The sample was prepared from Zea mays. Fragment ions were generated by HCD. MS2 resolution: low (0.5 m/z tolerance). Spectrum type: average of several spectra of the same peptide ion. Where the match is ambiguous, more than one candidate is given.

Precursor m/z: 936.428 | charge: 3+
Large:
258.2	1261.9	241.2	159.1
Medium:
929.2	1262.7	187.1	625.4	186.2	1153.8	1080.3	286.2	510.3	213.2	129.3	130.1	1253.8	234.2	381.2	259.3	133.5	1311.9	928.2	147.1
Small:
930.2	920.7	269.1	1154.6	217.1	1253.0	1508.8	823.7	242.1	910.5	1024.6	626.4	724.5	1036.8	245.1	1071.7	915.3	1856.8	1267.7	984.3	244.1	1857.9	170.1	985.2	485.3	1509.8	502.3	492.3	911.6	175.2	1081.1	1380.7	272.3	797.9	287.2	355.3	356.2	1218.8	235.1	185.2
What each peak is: y1 at 147.1; y2 at 234.2; y3 at 381.2; y4 at 510.3; y5 at 625.4; y6 at 724.5; y7 at 910.5; y8 at 1024.6; y10 at 1267.7; y11 at 1380.7; y13 at 1508.8; y14++ at 823.7; y16 at 1856.8; y16++ at 929.2; y18++ at 1036.8; y19++ at 1080.3; y20++ at 1153.8; y22++ at 1261.9; b2 at 286.2; b3++ at 187.1; b4 at 502.3; y2-NH3 at 217.1; y4-H2O at 492.3; b3-H2O at 355.3; a2 at 258.2; immonium W at 159.1; y5 isotope at 626.4; y13 isotope at 1509.8; y16 isotope at 1857.9
Potential peptides:
1) WVSEFSSQPNHGALNENWVDEFSK (confidence 0.99)
Modifications: none; Formula: C126H175N33O41; Monoisotopic mass: 2806.2623 Da; Intensity explained: 56%; Bond coverage: 18 of 23